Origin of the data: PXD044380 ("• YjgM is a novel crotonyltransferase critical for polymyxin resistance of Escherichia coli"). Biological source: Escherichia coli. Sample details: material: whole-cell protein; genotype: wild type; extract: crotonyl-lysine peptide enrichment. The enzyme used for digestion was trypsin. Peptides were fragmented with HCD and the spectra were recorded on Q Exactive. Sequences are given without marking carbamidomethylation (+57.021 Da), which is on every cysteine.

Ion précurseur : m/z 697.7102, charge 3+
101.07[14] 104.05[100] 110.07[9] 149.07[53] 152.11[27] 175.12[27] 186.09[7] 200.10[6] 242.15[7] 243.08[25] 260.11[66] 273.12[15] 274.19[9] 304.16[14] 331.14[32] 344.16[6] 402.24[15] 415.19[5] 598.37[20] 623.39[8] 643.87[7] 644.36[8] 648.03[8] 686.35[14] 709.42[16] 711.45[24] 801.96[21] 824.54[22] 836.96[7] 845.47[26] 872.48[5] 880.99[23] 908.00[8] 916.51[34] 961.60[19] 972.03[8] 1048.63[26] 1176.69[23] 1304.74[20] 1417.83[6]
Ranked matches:
* MQAASGQLQQSHLLK[Crotonyl]QVR (very strong)
Modified residues: crotonylation on K15
Elemental formula: C89H151N29O27S
Mass error: +1.6 ppm
Intensity explained: 84%
Species: Escherichia coli
Neutral mass: 2090.109 Da
Residues whose order the peaks leave open: M1-Q2, G6-Q7
Peak assignments:
imm. Q: 101.07
imm. M: 104.05
imm. H: 110.07
y1: 175.12
internal-GQ: 186.09
internal-QA: 200.10
internal-QL: 242.15
b2-NH3: 243.08
b2: 260.11
internal-SGQ: 273.12
y2: 274.19
b3: 331.14
internal-QQS: 344.16
y3: 402.24
y4: 598.37
y10-H2O^2+: 643.87
y10-NH3^2+: 644.36
y11^2+: 709.42
y5: 711.45
y13^2+: 801.96
y6: 824.54
y14-NH3^2+: 836.96
y14^2+: 845.47
y15-NH3^2+: 872.48
y15^2+: 880.99
y16-NH3^2+: 908.00
y16^2+: 916.51
y7: 961.60
y17-NH3^2+: 972.03
y8: 1048.63
y9: 1176.69
y10: 1304.74
y11: 1417.83